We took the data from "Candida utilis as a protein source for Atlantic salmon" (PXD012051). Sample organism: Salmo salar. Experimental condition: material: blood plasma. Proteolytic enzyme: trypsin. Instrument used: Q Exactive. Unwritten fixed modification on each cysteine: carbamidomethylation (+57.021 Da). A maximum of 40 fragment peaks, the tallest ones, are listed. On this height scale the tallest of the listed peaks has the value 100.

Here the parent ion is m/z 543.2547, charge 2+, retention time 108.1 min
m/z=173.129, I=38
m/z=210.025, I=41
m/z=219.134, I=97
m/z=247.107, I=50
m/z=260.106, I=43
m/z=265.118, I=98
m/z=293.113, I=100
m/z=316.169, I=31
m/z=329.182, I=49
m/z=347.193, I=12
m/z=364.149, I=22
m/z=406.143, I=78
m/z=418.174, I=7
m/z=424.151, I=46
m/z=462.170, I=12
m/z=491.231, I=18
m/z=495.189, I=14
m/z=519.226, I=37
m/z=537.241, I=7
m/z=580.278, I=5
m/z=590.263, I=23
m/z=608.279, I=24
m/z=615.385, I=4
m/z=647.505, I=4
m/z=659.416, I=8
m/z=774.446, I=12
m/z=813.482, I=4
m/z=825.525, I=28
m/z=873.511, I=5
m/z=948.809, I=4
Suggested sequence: EYMIAMQSL
Estimated probability: 0.99
Other candidates: none in contention
Molecular formula: C47H76N10O15S2
Share of listed intensity explained: 71%
Bond coverage: 6 of 8
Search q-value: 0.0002
Precursor neutral mass: 1084.495 Da
Specificity: one end was not made by the enzyme
Identified fragments: 219.13 [y2 +SL], 347.19 [y3 +Q], 293.11 [b2 +EY], 424.15 [b3 +M], 537.24 [b4 +I], 608.28 [b5 +A], 329.18 [y3-H2O], 406.14 [b3-H2O], 519.23 [b4-H2O], 590.26 [b5-H2O], 265.12 [a2], 580.28 [a5], 260.11 [int(MQ)], 316.17 [int(MIA)], 418.17 [int(AMQS)]